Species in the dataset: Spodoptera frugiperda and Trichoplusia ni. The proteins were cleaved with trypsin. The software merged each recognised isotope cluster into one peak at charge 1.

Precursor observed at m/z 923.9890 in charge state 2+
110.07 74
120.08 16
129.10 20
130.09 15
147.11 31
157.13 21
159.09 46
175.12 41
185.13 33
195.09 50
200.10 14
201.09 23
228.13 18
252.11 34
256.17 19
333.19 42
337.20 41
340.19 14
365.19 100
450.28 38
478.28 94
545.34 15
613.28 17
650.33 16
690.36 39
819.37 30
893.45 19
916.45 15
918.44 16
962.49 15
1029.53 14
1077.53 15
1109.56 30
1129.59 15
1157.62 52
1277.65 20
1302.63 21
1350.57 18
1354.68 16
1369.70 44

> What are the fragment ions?
147.11: y1 +K | 333.19: y2 +W | 545.34: y4 +VL | 1157.62: y10 | 1369.70: y12 +PD | 195.09: b2 +HG | 252.11: b3 +G | 365.19: b4 +L | 478.28: b5 +L | 690.36: b7 +PD | 916.45: b9 +PE | 1029.53: b10 +I | 1302.63: b13 +TGD | 129.10: y1-H2O | 130.09: y1-NH3 | 337.20: a4 | 450.28: a5 | 228.13: GGL internal | 340.19: PEI internal | 613.28: PEITGD internal | 110.07: imm(H) | 159.09: imm(W)

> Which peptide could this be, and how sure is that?
- HGGLLPDPEITGDVLWK (confidence 99%)